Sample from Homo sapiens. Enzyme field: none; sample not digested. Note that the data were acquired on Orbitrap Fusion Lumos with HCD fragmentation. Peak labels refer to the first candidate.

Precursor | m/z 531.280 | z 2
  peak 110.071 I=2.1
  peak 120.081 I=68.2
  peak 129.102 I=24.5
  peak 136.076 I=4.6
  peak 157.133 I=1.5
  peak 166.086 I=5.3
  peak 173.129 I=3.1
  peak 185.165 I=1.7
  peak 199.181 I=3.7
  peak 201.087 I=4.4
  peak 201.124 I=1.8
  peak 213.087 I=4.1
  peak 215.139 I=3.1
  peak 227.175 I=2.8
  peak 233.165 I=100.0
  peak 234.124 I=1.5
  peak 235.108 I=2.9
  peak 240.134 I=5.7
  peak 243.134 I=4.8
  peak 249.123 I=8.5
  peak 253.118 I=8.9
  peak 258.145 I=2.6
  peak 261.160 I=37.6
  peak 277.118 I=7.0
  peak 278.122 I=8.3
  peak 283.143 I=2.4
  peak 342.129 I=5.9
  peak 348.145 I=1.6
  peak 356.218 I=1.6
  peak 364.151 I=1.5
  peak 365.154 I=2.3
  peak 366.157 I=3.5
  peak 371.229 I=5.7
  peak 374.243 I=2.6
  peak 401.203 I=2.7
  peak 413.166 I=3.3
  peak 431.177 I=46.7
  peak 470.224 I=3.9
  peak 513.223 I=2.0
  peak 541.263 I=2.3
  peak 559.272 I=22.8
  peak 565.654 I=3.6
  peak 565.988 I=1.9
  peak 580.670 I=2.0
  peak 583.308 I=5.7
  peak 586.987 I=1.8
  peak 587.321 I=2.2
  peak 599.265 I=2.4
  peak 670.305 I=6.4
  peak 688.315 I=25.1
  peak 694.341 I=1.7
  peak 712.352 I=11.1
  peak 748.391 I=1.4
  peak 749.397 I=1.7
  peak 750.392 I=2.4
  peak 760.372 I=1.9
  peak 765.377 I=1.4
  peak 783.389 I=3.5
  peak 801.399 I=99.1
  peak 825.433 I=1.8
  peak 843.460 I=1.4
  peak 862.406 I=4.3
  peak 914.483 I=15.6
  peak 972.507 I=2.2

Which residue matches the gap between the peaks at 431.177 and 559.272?
A residue mass of 128.095, that of lysine (K), matches the observed gap of 128.095.

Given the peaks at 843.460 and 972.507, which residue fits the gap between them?
The two peaks differ by 129.047; this matches glutamate (E), residue mass 129.043.

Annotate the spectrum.
233.165 = a2+, 801.399 = y7+, 120.081 = Imm-F, 431.177 = y4+, 261.160 = b2+, 688.315 = y6+, 559.272 = y5+, 914.483 = y8+, 670.305 = y6-H2O+, 342.129 = int. PDE, 371.229 = int. LEK, 240.134 = int. EK-H2O, 243.134 = int. LE, 201.087 = y2-H2O+, 213.087 = int. PD, 470.224 = int. EKPD, 199.181 = int. LL-CO, 783.389 = y7-H2O+, 413.166 = y4-H2O+, 215.139 = int. LE-CO, 227.175 = int. LL, 401.203 = y7++, 374.243 = b3+, 258.145 = int. EK, 541.263 = y5-H2O+, 972.507 = b8+, 356.218 = int. LLE, 843.460 = b7+

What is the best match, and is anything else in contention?
FLLEKPDEA - 0.99

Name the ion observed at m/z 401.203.
The peak at m/z 401.203 belongs to y7++, i.e. the last 7 residues (LEKPDEA), charge 2+.

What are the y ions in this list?
y4, y5, y6, y7 and y8.

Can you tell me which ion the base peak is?
The ion at m/z 233.165 is a2+, corresponding to the first 2 residues (FL), charge 1+, minus CO.

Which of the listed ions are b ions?
b2, b3, b7 and b8.